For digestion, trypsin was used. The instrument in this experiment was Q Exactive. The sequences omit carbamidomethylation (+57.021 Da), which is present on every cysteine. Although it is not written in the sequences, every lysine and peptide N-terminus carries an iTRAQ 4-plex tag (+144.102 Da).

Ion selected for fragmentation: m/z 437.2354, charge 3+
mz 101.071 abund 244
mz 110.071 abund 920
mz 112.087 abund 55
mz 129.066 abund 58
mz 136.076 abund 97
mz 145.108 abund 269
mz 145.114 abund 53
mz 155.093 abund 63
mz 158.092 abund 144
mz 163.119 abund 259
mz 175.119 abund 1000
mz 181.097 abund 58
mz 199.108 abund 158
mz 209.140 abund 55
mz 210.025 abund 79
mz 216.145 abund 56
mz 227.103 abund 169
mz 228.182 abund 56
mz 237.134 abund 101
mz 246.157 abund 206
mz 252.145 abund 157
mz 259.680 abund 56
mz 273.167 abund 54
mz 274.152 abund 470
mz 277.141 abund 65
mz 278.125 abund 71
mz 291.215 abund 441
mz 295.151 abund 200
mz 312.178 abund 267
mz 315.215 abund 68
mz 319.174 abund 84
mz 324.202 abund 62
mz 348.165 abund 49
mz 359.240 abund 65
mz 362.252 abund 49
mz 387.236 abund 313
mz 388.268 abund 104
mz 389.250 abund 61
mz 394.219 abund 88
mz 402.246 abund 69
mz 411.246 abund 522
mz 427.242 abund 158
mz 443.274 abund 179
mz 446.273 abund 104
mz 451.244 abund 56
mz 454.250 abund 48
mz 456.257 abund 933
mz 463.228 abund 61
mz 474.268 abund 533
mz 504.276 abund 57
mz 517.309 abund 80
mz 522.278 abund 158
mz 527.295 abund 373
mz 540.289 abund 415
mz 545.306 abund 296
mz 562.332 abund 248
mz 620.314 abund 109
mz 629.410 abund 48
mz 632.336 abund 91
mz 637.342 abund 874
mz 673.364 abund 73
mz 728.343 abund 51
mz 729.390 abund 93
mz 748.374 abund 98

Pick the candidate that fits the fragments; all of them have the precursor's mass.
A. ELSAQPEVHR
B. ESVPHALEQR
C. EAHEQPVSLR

Option A: ELSAQPEVHR. Matches (b and y ions) = 11 for A, 4 for B and 2 for C.

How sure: 99%
Fragment annotation: 101.071 [imm(Q)] | 110.071 [imm(H)] | 112.087 [imm(R-NH3)] | 145.108 [whole tag] | 158.092 [y_1-NH3] | 175.119 [y_1] | 199.108 [internal-PE-CO] | 209.140 [internal-VH-CO] | 227.103 [internal-PE] | 237.134 [internal-VH] | 246.157 [a_1] | 274.152 [b_1] | 295.151 [y_2-NH3] | 312.178 [y_2] | 319.174 [y_5 2+] | 359.240 [a_2] | 387.236 [b_2] | 394.219 [y_3-NH3] | 411.246 [y_3] | 446.273 [a_3] | 456.257 [b_3-H2O] | 463.228 [internal-PEVH] | 474.268 [b_3] | 517.309 [a_4] | 522.278 [y_4-H2O] | 527.295 [b_4-H2O] | 540.289 [y_4] | 545.306 [b_4] | 620.314 [y_5-NH3] | 637.342 [y_5] | 673.364 [b_5] | 748.374 [y_6-NH3]